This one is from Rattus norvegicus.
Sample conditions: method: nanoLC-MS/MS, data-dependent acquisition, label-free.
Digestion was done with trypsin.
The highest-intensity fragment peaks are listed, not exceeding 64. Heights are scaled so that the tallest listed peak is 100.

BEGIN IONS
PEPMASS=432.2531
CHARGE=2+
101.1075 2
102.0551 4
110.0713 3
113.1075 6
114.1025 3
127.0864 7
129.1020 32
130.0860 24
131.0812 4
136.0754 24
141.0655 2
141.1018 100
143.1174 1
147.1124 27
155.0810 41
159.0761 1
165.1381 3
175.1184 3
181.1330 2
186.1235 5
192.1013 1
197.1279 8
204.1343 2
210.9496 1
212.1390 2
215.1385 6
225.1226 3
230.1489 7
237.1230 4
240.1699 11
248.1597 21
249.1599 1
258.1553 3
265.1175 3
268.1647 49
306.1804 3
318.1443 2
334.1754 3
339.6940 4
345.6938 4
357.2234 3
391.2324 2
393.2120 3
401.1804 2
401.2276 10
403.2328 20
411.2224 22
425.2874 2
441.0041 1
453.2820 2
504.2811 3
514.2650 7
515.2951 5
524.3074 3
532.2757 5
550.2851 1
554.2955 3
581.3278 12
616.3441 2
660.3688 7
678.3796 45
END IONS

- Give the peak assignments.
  {"y1 +K": 147.1124, "y2 +T": 248.1597, "y3 +Y": 411.2224, "y4 +I": 524.3074, "y5 +G": 581.3278, "y6 +P": 678.3796, "y6^2": 339.6940, "b1 +(cam)-K": 186.1235, "b4 +PGI": 453.2820, "b5 +Y": 616.3441, "y1-H2O": 129.1020, "y1-NH3": 130.0860, "y2-H2O": 230.1489, "y3-H2O": 393.2120, "y6-H2O": 660.3688, "a4": 425.2874, "internal PGI": 268.1647, "internal GIY": 334.1754, "internal PGIYT": 532.2757, "immonium K": 101.1075, "immonium Y": 136.0754}

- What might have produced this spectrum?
  (cam)-KPGIYTK, 0.85; else K(cam)PGIYTK, 0.05
These differ only in where the modification sits.

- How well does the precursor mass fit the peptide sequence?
  Error +0.5 ppm vs. calculated m/z 432.2529.